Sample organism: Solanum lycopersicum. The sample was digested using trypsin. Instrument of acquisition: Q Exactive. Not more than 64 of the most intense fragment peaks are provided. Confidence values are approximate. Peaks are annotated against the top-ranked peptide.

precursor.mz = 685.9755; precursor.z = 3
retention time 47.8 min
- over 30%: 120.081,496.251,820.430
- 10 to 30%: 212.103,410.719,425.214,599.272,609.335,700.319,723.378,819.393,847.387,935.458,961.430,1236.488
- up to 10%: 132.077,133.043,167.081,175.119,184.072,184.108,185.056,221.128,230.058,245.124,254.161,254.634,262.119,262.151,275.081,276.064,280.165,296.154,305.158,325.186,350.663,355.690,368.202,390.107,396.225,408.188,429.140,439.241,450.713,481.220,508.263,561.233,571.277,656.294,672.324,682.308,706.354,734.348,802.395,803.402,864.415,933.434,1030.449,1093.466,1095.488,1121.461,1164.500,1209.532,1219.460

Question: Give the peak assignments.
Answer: y7 = 820.430 | immonium F = 120.081 | y4 = 496.251 | b6 = 700.319 | b7 = 847.387 | b10 = 1236.488 | b8 = 961.430 | internal-PN = 212.103 | y6 = 723.378 | y5 = 609.335 | y3 = 425.214 | b5 = 599.272 | y8 = 935.458 | a7 = 819.393 | y7^2 = 410.719 | b6-18 = 682.308 | y9 = 1095.488 | y7-17 = 803.402 | a6 = 672.324 | immonium C(cam) = 133.043 | b10-17 = 1219.460 | y2 = 262.151 | b4 = 439.241 | y10 = 1209.532 | y1 = 175.119 | internal-C(cam)D = 276.064 | b9^2 = 561.233 | b2 = 254.161 | internal-PNI = 325.186 | internal-FN = 262.119 | internal-NC(cam)D = 390.107 | internal-NC(cam) = 275.081 | a8 = 933.434 | b3 = 368.202 | internal-PN-28 = 184.108 | y6-17 = 706.354 | b8^2 = 481.220 | b9 = 1121.461 | y2-17 = 245.124 | a5 = 571.277 | b6^2 = 350.663 | internal-PNIA = 396.225 | y3-17 = 408.188 | a9 = 1093.466

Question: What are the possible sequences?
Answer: RPNAC(cam)TFNC(cam)DPNIAYSR
Est. probability: 0.99

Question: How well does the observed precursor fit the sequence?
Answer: We calculate m/z 685.9756, so the error is -0.2 ppm.

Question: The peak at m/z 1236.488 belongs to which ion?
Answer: The peak at m/z 1236.488 is b10: the first 10 residues (RPNACTFNCD), charge 1+.

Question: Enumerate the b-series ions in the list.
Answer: b2, b3, b4, b5, b6, b7, b8, b9 and b10.

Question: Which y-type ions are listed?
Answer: y1, y2, y3, y4, y5, y6, y7, y8, y9 and y10.